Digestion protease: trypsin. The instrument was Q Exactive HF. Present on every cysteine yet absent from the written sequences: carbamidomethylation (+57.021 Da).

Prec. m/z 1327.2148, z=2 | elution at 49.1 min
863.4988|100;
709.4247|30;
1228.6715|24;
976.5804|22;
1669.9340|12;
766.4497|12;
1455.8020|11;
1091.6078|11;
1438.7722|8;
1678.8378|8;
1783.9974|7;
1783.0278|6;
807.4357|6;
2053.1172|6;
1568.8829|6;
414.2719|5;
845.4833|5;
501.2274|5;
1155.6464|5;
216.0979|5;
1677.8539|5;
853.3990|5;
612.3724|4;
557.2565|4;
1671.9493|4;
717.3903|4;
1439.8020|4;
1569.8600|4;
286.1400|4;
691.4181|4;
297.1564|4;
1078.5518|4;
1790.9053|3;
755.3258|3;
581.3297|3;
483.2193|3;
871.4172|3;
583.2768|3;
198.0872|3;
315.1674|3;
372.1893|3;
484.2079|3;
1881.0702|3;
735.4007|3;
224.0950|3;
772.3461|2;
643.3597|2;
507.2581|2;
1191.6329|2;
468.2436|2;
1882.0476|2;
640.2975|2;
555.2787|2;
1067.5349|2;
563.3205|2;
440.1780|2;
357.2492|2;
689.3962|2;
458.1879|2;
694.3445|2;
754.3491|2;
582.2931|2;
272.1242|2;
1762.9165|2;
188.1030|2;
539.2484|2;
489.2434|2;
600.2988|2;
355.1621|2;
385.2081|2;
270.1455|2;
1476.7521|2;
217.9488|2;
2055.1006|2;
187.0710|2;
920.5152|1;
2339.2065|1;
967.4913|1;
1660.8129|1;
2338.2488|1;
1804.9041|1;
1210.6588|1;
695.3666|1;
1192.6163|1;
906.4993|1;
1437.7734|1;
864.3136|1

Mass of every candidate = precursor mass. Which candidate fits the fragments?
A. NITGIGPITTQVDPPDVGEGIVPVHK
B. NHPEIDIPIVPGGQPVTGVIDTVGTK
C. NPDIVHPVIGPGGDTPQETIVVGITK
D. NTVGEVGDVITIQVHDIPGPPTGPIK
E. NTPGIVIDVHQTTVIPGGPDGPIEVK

Option D. Series b and y, matched ions: 1 for A, 0 for B, 1 for C, 22 for D and 1 for E.

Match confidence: confident, 99%
Annotation:
357.2492: y3
414.2719: y4
612.3724: y6
709.4247: y7
766.4497: y8
863.4988: y9
976.5804: y10
1091.6078: y11
1228.6715: y12
1455.8020: y14
1568.8829: y15
1669.9340: y16
1783.0278: y17
216.0979: b2
315.1674: b3
372.1893: b4
501.2274: b5
600.2988: b6
772.3461: b8
871.4172: b9
1677.8539: b16
1790.9053: b17
691.4181: y7-H2O
845.4833: y9-H2O
1210.6588: y12-H2O
1437.7734: y14-H2O
1438.7722: y14-NH3
198.0872: b2-H2O
297.1564: b3-H2O
355.1621: b4-NH3
483.2193: b5-H2O
484.2079: b5-NH3
582.2931: b6-H2O
583.2768: b6-NH3
640.2975: b7-NH3
754.3491: b8-H2O
755.3258: b8-NH3
853.3990: b9-H2O
967.4913: b10-NH3
1067.5349: b11-H2O
1660.8129: b16-NH3
188.1030: a2
187.0710: int(GE)
272.1242: int(VGD)
286.1400: int(VGE)
385.2081: int(VGEV)
507.2581: int(PGPPTG)
563.3205: int(PPTGPI)